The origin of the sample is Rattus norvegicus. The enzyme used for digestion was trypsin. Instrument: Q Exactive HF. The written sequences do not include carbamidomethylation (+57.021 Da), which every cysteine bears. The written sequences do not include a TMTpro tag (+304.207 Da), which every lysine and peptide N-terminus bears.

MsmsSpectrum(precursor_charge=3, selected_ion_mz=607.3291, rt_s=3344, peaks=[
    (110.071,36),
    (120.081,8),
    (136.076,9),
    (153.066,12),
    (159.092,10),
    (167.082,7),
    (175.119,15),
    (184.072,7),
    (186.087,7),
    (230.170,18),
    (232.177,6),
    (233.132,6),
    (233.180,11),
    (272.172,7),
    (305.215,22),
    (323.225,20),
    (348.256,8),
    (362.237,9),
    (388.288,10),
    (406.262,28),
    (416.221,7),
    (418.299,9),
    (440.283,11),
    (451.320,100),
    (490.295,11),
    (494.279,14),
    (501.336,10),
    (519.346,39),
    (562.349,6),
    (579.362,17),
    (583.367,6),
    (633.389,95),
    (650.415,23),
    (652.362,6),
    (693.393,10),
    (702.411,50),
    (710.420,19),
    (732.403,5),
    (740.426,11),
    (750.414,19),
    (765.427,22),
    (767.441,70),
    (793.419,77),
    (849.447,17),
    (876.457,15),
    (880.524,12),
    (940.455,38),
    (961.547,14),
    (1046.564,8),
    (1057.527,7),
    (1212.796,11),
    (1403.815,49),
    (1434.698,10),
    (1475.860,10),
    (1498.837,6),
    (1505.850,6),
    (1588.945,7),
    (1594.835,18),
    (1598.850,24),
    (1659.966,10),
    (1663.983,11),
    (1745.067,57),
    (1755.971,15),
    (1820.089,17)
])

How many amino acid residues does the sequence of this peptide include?
Peptide length = 10 residues.

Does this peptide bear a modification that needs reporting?
Yes (oxidation on M5).

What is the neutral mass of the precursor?
Evaluating 3 × (m/z − 1.00728) gives 1818.965 Da.

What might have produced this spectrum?
1. TLNCM(ox)IGQMK	firm

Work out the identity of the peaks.
186.09: int GQ
305.22: intact tag
406.26: b1
451.32: y1
501.34: b2-18
519.35: b2
633.39: b3
693.39: y3-17
710.42: y3
750.41: y4-17
765.43: a4
767.44: y4
793.42: b4
876.46: b5-64
880.52: y5
940.46: b5
1046.56: b7-64

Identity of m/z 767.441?
At m/z 767.441: y4, corresponding to the last 4 residues (GQMK), charge 1+.

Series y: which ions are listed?
y1, y3, y4 and y5.